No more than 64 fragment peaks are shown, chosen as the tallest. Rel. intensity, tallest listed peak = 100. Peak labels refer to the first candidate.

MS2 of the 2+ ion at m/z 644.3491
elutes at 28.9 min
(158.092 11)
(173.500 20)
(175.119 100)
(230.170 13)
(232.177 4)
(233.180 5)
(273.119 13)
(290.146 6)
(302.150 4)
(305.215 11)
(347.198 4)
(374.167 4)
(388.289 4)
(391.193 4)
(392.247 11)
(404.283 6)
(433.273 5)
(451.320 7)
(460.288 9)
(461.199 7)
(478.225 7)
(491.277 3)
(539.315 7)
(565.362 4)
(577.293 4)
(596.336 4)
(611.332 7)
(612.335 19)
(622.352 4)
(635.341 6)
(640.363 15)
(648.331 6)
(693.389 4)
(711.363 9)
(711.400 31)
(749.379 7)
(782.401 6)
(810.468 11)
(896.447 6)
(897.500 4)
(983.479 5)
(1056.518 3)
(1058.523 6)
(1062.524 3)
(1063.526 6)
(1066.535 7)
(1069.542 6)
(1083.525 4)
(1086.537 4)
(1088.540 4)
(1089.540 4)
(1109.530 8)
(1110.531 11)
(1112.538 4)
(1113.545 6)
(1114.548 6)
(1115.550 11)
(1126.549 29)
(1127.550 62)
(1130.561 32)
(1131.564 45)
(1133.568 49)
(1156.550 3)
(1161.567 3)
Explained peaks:
- y_1, 175.119
- y_2, 290.146
- y_3, 391.193
- y_4, 478.225
- y_5, 577.293
- y_6, 648.331
- y_7, 749.379
- y_8, 896.447
- b_1, 392.247
- b_2, 539.315
- b_3, 640.363
- b_4, 711.400
- b_5, 810.468
- b_6, 897.500
- y_1-NH3, 158.092
- y_2-NH3, 273.119
- y_3-NH3, 374.167
- y_4-NH3, 461.199
- b_3-H2O, 622.352
- b_4-H2O, 693.389
- prec-H2O++, 635.341
- tag ion, 305.215
Ranked matches:
* (tmtpro)-SFTAVSTDR, probability 99%
Error: +3.5 ppm; Matched intensity: 38%; Bond coverage: 8 of 8; Precursor neutral mass: 1286.684 Da; Order not fixed by the main ion series: none

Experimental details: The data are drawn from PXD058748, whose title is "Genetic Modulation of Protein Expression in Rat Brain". Species: Rattus norvegicus. Conditions of this sample: material: whole brain. Proteins were subjected to digestion with trypsin. Instrument: Orbitrap Fusion (fragmentation by HCD).